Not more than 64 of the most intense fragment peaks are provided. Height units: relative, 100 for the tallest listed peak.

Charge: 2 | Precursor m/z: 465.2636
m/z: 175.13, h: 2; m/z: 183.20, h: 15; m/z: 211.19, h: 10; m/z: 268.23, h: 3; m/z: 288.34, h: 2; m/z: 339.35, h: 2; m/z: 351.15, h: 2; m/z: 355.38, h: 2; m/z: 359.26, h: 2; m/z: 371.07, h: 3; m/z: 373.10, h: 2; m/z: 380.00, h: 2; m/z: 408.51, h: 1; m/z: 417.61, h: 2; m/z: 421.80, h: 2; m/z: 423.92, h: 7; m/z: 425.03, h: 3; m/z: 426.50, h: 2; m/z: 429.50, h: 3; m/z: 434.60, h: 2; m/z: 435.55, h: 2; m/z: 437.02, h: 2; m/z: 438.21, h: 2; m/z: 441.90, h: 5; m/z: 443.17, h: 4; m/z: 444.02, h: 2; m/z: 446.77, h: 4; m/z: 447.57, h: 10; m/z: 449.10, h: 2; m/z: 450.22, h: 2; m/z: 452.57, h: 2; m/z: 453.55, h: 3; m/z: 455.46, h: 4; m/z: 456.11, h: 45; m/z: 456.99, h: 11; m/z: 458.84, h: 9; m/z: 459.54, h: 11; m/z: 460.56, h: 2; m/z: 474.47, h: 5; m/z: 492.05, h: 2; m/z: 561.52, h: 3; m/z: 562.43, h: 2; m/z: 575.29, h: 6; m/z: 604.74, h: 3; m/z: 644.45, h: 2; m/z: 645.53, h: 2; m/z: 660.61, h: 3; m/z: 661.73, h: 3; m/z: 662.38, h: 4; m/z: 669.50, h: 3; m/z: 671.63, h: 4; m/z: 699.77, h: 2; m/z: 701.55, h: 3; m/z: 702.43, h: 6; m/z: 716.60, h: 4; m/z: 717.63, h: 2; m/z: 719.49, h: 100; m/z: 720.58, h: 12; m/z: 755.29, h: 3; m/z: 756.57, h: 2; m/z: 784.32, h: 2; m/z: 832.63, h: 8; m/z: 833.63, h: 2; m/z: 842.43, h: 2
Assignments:
719.49 y6
183.20 a2
720.58 y6 isotope
211.19 b2
832.63 y7
575.29 y4
702.43 y6-17
474.47 y3
662.38 y5
701.55 y6-18
268.23 b3
833.63 y7 isotope
Suggested sequence: PLGSTWIR, probability 99%
Elemental formula: C43H68N12O11 | Monoisotopic mass: 928.5131 Da | Precursor mass error: -0.4 ppm | Cleavages seen: 5 of 7 | Measured neutral mass: 928.513 Da

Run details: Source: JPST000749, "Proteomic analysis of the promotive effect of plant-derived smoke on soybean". The sample: organism: Glycine max (soybean). The enzyme used for digestion was trypsin. Instrument: LTQ Orbitrap. Fragment tolerance: 0.5 m/z.